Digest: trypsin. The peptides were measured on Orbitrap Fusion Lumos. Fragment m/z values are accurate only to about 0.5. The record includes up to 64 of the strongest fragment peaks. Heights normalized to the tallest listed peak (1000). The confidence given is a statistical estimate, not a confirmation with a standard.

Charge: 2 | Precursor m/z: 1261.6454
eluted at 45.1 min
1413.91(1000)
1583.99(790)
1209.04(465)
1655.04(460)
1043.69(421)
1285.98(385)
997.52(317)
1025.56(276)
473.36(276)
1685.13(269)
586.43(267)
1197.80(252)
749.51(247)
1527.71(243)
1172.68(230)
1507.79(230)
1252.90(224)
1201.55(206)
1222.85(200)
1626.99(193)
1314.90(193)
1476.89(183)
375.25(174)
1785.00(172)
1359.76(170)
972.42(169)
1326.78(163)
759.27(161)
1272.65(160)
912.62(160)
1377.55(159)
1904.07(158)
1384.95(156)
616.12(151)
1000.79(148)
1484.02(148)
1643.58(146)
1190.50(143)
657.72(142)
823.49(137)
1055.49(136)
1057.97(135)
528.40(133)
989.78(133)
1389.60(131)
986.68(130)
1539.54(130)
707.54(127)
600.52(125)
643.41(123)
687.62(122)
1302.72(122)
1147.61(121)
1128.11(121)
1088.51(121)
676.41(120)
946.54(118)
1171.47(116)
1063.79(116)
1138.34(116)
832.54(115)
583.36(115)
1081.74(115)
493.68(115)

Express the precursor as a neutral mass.
The calculation (m/z − 1.00728) × 2 returns 2521.276 Da.

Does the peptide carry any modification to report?
No reportable modification.

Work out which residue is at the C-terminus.
K, lysine.

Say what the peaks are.
473.36,y5
586.43,y6 +I
749.51,y7 +Y
912.62,y8 +Y
1025.56,y9 +L
1197.80,y11 +TA
1326.78,y12 +E
1413.91,y13 +S
707.54,y13 2+
1583.99,y15 +GL
1655.04,y16 +A
375.25,b3 +NLF
600.52,b6-H2O
1252.90,precursor-H2O 2+

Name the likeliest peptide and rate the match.
1. NLFAGDSYAGLSETALYYIGGVIK: 0.99